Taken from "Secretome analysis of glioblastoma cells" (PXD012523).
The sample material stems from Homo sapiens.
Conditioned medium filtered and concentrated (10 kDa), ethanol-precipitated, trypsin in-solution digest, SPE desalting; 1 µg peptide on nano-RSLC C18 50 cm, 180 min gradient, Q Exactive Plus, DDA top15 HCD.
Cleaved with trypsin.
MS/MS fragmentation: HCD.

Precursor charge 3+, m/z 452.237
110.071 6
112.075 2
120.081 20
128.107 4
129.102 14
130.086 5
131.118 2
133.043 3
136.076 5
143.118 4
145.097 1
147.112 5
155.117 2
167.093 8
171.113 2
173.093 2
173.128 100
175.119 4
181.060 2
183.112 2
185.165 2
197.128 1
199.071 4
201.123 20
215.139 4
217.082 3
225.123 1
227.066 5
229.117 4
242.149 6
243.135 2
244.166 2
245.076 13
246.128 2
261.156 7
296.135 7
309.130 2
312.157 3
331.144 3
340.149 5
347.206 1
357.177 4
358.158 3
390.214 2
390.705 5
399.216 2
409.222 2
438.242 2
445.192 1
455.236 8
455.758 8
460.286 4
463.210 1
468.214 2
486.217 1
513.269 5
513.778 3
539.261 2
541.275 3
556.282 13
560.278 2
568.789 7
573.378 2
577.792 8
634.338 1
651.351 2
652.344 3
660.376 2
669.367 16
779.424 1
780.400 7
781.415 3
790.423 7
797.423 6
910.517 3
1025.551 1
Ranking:
#1 SLEDLQLTH[Carbamidomethyl]NK (90%)
Modifications: carbamidomethylation on H9
Theoretical neutral mass: 1353.6888 Da
Backbone bonds with an ion: 10 of 10
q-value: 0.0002
Observed mass: 1353.689 Da
Stretches of unproven order: none
Explained peaks: {"y1": 147.112, "y2": 261.156, "y3": 455.236, "y4": 556.282, "y5": 669.367, "y6": 797.423, "y6^2": 399.216, "y7": 910.517, "y7^2": 455.758, "y8^2": 513.269, "y9^2": 577.792, "y10^2": 634.338, "b2": 201.123, "b4": 445.192, "y1-H2O": 129.102, "y1-NH3": 130.086, "y4-NH3": 539.261, "y5-H2O": 651.351, "y5-NH3": 652.344, "y6-NH3": 780.400, "y6-H2O^2": 390.214, "y6-NH3^2": 390.705, "y9-H2O^2": 568.789, "b2-H2O": 183.112, "b3-H2O": 312.157, "b7-H2O": 781.415, "a2": 173.128, "int(LT-H2O)": 197.128, "int(LT)": 215.139, "int(ED-CO)": 217.082, "int(LE-H2O)": 225.123, "int(ED-H2O)": 227.066, "int(DL)": 229.117, "int(LQ)": 242.149, "int(LE)": 243.135, "int(ED)": 245.076, "int(TH[Carbamidomethyl])": 296.135, "int(H[Carbamidomethyl]N)": 309.130, "int(LED-H2O)": 340.149, "int(DLQ)": 357.177, "int(LED)": 358.158, "int(LTH[Carbamidomethyl])": 409.222, "int(EDLQ)": 486.217, "H immonium": 110.071}